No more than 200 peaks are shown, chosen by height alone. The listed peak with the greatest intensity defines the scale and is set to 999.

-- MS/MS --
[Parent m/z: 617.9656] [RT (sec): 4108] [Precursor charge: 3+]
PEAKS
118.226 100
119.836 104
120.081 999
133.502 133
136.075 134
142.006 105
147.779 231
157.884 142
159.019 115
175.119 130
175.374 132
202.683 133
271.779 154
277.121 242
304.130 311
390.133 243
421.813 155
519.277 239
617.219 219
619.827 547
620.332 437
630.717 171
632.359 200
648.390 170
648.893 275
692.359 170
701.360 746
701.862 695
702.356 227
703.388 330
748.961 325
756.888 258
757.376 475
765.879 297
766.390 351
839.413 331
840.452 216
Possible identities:
* SSFEYGQVNHALAAAMR, probability 0.99
Mods: none
Molecular formula: C80H122N24O25S
Calculated monoisotopic mass: 1850.8734 Da
Species: Homo sapiens
Stretches of unproven order: G6-N9, A13-M16
Marked peaks: y1 at 175.12, y5 at 519.28, y6 at 632.36, y7 at 703.39, y8 at 840.45, y12^2+ at 619.83, y13^2+ at 701.36, y14^2+ at 765.88, y15^2+ at 839.41, y14-NH3^2+ at 757.38, b3-H2O at 304.13, internal FE at 277.12, Imm-F at 120.08, Imm-Y at 136.08, y12^2+ iso1 at 620.33, y13^2+ iso1 at 701.86

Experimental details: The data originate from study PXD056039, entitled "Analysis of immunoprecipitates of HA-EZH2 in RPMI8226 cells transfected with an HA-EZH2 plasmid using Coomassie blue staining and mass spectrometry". The material is from Homo sapiens. Experimental condition: strain: RPMI8226; material: myeloma cell line immunoprecipitate; genotype: transfected with HA-EZH2 plasmid; treatment: anti-HA immunoprecipitation (bait HA-EZH2); extract: anti-HA immunoprecipitate, SDS-PAGE gel band, trypsin digest. The sample was digested using trypsin. Instrument used: LTQ Orbitrap. Fragmentation used: HCD.